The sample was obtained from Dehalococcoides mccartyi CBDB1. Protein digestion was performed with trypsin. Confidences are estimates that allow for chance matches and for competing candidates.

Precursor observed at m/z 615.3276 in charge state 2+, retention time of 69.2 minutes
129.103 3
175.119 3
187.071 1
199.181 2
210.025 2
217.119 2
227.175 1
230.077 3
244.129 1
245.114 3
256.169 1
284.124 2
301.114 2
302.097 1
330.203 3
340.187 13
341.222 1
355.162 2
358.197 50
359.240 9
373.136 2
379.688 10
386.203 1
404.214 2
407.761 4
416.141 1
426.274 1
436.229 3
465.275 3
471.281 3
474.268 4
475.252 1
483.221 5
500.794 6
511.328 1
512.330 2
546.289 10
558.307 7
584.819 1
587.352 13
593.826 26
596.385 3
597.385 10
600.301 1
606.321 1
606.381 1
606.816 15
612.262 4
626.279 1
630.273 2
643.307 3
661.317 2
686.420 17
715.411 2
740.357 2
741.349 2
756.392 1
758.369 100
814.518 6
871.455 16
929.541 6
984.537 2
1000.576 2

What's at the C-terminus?
It is arginine (R).

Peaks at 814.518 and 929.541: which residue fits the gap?
For a gap of 115.023, the match is aspartate (D), with residue mass 115.027.

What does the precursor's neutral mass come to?
A neutral mass of 1228.641 Da follows from (m/z − 1.00728) × 2.

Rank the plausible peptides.
(carb)-ADADKVIDALR, strong

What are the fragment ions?
ion	m/z
y1	175.119
b2	230.077
b3	301.114
internal-DAD	302.097
y3	359.240
y7^2	407.761
b4	416.141
y8^2	465.275
y4	474.268
y9^2	500.794
y10^2	558.307
y5	587.352
precursor-H2O^2	606.321
precursor-NH3^2	606.816
b6-NH3	626.279
b6	643.307
y6	686.420
b7	756.392
y7	814.518
y8	929.541
y9	1000.576

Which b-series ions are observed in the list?
b2, b3, b4, b6 and b7.

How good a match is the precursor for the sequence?
The m/z calculates to 615.3279, so the error is -0.4 ppm.